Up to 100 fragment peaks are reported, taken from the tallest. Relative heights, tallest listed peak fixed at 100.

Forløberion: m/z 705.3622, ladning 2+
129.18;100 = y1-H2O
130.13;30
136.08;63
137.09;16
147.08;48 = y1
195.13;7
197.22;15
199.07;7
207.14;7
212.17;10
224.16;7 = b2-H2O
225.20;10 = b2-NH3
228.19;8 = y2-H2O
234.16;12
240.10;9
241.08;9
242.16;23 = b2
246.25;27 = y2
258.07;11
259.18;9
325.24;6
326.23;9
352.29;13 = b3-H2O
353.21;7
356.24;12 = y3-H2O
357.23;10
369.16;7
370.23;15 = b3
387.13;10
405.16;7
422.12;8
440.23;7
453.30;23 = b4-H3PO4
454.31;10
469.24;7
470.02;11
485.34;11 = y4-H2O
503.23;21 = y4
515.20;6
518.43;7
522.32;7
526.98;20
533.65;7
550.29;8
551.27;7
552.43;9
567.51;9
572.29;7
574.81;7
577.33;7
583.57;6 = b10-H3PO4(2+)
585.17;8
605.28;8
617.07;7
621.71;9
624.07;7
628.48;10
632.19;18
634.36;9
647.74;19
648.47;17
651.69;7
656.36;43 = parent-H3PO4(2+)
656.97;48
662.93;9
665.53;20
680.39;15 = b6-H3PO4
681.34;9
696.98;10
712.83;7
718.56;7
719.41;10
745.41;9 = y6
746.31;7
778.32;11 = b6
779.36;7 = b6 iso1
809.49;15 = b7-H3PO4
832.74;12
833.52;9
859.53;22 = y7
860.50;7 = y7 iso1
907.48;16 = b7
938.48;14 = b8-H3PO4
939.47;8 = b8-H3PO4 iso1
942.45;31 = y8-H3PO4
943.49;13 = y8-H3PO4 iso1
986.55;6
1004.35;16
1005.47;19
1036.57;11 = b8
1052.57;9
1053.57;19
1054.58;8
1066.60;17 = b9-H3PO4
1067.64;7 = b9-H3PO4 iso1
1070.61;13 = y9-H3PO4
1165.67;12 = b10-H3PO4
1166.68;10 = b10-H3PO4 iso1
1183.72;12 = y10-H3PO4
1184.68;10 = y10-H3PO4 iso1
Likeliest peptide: KLQT[Phospho]NLEEQVK
Match confidence: 99%
Next best: none in contention
Calculated mass: 1408.6963 Da
Precursor error: +9.6 ppm
Source protein: Quinidine resistance protein 3 (QDR3, P38227)
Location: 422-432
Observed mass: 1408.710 Da

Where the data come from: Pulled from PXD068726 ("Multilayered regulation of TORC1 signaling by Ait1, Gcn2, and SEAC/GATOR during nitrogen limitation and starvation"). Source organism: Saccharomyces cerevisiae. Peptides were generated by digestion with trypsin. For these measurements the instrument was Orbitrap Fusion Lumos. Fragment masses are of low resolution, good to about 0.5 m/z.